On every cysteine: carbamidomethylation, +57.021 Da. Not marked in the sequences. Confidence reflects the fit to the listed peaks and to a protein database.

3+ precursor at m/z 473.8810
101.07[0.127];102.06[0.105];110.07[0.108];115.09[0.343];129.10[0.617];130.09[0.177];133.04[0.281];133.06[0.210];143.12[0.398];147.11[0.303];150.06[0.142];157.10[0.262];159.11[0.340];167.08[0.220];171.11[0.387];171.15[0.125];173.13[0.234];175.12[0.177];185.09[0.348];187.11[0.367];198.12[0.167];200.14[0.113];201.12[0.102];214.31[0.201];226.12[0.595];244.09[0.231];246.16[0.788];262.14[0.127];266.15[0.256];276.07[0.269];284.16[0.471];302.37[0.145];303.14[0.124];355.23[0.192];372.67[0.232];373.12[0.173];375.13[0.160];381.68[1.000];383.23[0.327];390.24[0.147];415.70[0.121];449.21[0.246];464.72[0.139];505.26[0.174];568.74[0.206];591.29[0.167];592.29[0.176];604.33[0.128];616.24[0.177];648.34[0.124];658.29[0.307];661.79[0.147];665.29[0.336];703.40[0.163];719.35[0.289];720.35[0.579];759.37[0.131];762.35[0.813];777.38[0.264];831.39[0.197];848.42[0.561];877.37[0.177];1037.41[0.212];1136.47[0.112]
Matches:
1. PSVVCDPCDKDK | secure
Elemental formula: C57H94N16O22S2 | Explained intensity: 49% | Backbone bonds with an ion: 11 of 11 | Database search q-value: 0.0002
Peak identities: y6++ = 381.68; y6+ = 762.35; y1-H2O+ = 129.10; b3+ = 284.16; y3-NH3++ = 187.11; b2+ = 185.09; y5+ = 665.29; b4+ = 383.23; b6+ = 658.29; y1+ = 147.11; imm. C(cam) = 133.04; a2+ = 157.10; b3-H2O+ = 266.15; y6-H2O++ = 372.67; b2-H2O+ = 167.08; y8+ = 1037.41; y9++ = 568.74; a4+ = 355.23; y1-NH3+ = 130.09; y7+ = 877.37; int. PCDKD = 616.24; y4+ = 505.26; int. CDP = 373.12; int. VCD = 375.13; y11++ = 661.79; y3+ = 390.24; y2+ = 262.14; y9+ = 1136.47

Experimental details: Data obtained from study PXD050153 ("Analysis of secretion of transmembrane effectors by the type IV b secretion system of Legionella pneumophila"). This one is from Legionella pneumophila. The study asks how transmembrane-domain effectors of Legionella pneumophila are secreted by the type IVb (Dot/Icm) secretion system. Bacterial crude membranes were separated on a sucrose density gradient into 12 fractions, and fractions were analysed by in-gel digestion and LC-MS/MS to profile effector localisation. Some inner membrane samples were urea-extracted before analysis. Enzymatic digestion was performed using trypsin. MS/MS on Q Exactive, fragmentation by HCD.